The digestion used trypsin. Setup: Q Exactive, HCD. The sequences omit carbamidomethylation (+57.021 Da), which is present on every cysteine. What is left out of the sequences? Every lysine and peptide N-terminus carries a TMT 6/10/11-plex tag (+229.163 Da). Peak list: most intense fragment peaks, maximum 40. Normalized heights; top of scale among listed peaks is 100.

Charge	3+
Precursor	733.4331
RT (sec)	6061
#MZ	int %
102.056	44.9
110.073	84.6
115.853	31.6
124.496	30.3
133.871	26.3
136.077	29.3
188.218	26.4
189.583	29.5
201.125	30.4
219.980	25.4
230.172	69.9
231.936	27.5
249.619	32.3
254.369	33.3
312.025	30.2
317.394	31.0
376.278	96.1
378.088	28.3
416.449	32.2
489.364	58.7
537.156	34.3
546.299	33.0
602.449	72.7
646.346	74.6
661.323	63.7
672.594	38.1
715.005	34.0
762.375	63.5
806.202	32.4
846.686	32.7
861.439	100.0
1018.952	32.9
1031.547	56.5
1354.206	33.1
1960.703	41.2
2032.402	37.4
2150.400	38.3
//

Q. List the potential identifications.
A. GVCDTVLGLLDSHLIK, probability 99%

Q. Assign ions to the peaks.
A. Imm-H 110.073, intact tag 230.172, y1 376.278, y2 489.364, b3 546.299, y3 602.449, b4 661.323, b5 762.375, b6 861.439, b8 1031.547

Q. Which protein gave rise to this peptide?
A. 14-3-3 protein sigma (Sfn, O70456, Mus musculus), residues 94 to 109.

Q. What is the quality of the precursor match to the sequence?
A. The expected m/z is 733.4255, making the error +10.4 ppm.

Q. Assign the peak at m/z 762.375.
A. Identity of m/z 762.375: b5 - the first 5 residues (GVCDT), charge 1+.

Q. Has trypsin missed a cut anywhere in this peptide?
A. None present.